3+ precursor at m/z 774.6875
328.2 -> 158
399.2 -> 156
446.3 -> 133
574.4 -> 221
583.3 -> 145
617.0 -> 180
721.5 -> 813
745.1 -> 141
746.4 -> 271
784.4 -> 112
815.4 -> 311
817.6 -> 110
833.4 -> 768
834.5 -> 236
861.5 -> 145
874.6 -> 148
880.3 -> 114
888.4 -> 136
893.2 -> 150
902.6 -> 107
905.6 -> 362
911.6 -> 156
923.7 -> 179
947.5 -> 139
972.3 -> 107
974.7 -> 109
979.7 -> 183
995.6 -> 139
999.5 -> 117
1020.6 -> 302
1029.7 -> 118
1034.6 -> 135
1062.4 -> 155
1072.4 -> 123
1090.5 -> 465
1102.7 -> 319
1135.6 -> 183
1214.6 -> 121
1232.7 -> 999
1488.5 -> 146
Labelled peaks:
- y(4), 446.3
- y(5), 574.4
- y(6), 721.5
- y(7), 834.5
- y(8), 905.6
- y(9), 1020.6
- y(10), 1135.6
- y(11), 1232.7
- y(11)²⁺, 617.0
- b(6), 583.3
- b(7), 746.4
- b(8), 833.4
- b(10), 1090.5
- b(14), 1488.5
- b(14)²⁺, 745.1
- y(15)-H2O²⁺, 861.5
- b(8)-H2O, 815.4
- b(10)-H2O, 1072.4
Peptide call: TGSAHEYSPC(+57.02)PDDAIFQSLAR - near certain, 99%
Modifications: carbamidomethylation on C10
Chemical formula: C99H148N28O35S
Calculated monoisotopic mass: 2321.0383 Da
Explained intensity: 65%
Backbone bonds with an ion: 11 of 20
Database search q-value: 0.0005
From protein: Carboxypeptidase E (CPE, A0ABM5GIU5)

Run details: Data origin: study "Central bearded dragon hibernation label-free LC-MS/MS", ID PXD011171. The material is from Pogona vitticeps. Proteins were digested with trypsin. MS/MS acquired on Orbitrap Fusion Lumos. Fragment tolerance: 0.5 m/z.